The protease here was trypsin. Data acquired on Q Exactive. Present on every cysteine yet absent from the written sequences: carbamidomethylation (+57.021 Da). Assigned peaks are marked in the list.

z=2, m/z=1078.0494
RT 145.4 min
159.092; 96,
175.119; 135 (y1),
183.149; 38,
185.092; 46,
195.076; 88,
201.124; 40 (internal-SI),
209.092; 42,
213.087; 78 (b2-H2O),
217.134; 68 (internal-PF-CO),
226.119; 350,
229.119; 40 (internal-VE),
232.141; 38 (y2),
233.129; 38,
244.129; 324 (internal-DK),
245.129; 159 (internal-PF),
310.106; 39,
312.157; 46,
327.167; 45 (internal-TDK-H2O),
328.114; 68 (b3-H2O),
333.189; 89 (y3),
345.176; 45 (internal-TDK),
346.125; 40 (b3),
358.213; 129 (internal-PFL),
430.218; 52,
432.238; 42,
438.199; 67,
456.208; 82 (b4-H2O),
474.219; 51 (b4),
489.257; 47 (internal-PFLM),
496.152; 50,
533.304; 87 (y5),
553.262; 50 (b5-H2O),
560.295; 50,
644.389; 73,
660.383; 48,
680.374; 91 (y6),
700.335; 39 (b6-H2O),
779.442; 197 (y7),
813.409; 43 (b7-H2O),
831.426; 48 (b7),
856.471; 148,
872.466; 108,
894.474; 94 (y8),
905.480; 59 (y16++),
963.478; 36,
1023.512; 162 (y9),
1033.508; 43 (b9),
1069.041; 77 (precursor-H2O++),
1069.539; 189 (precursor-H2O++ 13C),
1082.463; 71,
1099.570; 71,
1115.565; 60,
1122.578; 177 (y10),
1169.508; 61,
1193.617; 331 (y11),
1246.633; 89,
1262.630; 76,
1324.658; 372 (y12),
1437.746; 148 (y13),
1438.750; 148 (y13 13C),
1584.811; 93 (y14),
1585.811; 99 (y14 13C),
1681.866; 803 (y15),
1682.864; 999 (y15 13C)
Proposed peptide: ETDKPFLMAVEDVFSITGR
Certainty: very high, 99%
Monoisotopic mass: 2154.0667 Da
Bonds covered: 15 of 18
Source protein: Elongation factor Tu, apicoplast (tufA, D2WLI9)
Protein positions: 125-143
Observed mass: 2154.084 Da